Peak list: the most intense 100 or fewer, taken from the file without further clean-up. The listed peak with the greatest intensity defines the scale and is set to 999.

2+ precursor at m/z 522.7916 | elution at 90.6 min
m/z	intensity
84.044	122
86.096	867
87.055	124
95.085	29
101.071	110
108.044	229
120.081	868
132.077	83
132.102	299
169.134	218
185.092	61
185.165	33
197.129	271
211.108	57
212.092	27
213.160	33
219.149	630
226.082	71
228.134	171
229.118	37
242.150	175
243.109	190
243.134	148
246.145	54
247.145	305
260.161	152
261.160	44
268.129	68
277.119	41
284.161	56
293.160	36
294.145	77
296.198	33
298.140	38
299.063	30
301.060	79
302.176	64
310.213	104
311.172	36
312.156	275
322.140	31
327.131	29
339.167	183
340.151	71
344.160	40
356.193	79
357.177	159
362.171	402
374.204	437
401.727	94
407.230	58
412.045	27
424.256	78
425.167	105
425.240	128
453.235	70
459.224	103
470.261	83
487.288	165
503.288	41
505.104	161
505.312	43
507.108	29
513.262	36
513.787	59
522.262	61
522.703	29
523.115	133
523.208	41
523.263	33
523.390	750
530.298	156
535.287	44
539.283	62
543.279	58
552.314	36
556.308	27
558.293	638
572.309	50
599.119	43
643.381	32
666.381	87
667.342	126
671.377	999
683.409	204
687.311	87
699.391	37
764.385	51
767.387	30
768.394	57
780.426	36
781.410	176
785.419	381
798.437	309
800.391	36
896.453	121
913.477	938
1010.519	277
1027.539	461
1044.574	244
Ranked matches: {"FVDPVLNQL": 0.99}
Mods: none
Molecular formula: C49H77N11O14
Calculated mass: 1043.5651 Da
Error: +3.3 ppm
Share of listed intensity explained: 71%
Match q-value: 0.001
Taxon: Homo sapiens
Measured neutral mass: 1043.569 Da
Order not fixed by the main ion series: F1-V2
Peak labels: b_6+ = 671.377; b_8+ = 913.477; immonium F = 120.081; immonium L/I = 86.096; b_5+ = 558.293; a_2+ = 219.149; y_3+ = 374.204; b_3+ = 362.171; b_7+ = 785.419; y_7+ = 798.437; b_2+ = 247.145; y_1+ = 132.102; internal VDP = 312.156; internal PV = 197.129; parent+ = 1044.574; internal PV-CO = 169.134; y_6+ = 683.409; internal NQ = 243.109; y_7-NH3+ = 781.410; y_2-H2O+ = 242.150; internal LN = 228.134; y_4+ = 487.288; y_3-NH3+ = 357.177; a_5+ = 530.298; y_2+ = 260.161; y_2-NH3+ = 243.134; internal DPVL = 425.240; immonium N = 87.055; immonium Q-NH3 = 84.044; b_8-NH3+ = 896.453; immonium Q = 101.071; internal PVL = 310.213; b_4+ = 459.224; y_6-NH3+ = 666.381; y_4-NH3+ = 470.261; y_3-H2O+ = 356.193; internal PVLN = 424.256; parent-H2O++ = 513.787; b_7-NH3+ = 768.394; b_3-H2O+ = 344.160; internal PVLNQ = 552.314; y_7-H2O+ = 780.426; internal VL = 213.160; internal VL-CO = 185.165; a_6+ = 643.381

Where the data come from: The biological source of the sample is Homo sapiens. Sample details: run type: fraction series; strain: SK-N-MC expressing HLA-A*02:01; material: cells; health: Ewing sarcoma; treatment: untreated; extract: HLA class I peptides (bb7.2 immunoprecipitation); fraction: 8. The analysis was done without digesting the sample with a protease. Instrument of acquisition: Orbitrap Fusion.